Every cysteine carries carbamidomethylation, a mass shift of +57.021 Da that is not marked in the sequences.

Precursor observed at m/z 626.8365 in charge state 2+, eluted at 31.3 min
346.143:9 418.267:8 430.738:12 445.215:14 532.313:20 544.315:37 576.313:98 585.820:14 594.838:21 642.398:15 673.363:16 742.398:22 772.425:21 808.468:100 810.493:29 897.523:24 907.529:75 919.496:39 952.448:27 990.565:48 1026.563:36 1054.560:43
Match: TPM[Oxidation]VYLNSIAK [0.99]
Modified residues: oxidation on M3
Chemical formula: C56H93N13O17S
Bond coverage: 6 of 10
Measured neutral mass: 1251.658 Da
Order not shown by the fragments: Y5-L6, S8-K11
Assigned peaks:
mz,ion
346.143,b3
418.267,y4
445.215,b4
532.313,y5
544.315,y10-CH4SO++
576.313,y10++
594.838,precursor-CH4SO++
808.468,y7
907.529,y8
990.565,y9-CH4SO
1054.560,y9

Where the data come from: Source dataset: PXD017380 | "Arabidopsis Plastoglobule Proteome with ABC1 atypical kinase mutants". Sampled organism(s): Arabidopsis thaliana. Sample conditions: strain: Col-0; time: 2.5 weeks growth; medium: soil, 16 hour photoperiod. Protein cleavage by trypsin. Spectra were acquired on Q Exactive.